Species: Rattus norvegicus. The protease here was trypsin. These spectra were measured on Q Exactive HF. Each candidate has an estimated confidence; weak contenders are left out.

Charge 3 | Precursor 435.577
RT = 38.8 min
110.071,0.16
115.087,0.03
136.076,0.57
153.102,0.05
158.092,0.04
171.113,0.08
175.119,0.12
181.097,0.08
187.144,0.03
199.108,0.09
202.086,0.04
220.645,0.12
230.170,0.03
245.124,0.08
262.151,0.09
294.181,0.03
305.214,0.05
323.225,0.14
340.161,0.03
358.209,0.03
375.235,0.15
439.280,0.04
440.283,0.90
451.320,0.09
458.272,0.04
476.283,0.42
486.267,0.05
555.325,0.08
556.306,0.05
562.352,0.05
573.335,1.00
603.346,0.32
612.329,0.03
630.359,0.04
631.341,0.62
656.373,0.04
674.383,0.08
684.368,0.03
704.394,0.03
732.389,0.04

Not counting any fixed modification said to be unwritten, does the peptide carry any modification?
Yes. The peptide carries the following: a TMTpro tag on the N-terminus.

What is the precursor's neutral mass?
1303.709 Da, which is the difference m/z − 1.00728 multiplied by 3.

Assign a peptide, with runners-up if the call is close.
[TMTpro]-YYTPTISR
Match confidence: 0.99
Other candidates: -

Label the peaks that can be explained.
175.119 = y1+ +R | 262.151 = y2+ +S | 375.235 = y3+ +I | 476.283 = y4+ +T | 573.335 = y5+ +P | 674.383 = y6+ +T | 631.341 = b2+ +[TMTpro]-YY | 732.389 = b3+ +T | 158.092 = y1-NH3+ | 245.124 = y2-NH3+ | 358.209 = y3-NH3+ | 458.272 = y4-H2O+ | 555.325 = y5-H2O+ | 556.306 = y5-NH3+ | 656.373 = y6-H2O+ | 440.283 = a1+ | 603.346 = a2+ | 704.394 = a3+ | 171.113 = internal TP-CO | 181.097 = internal TP-H2O | 199.108 = internal TP | 136.076 = Y immonium | 305.214 = tag ion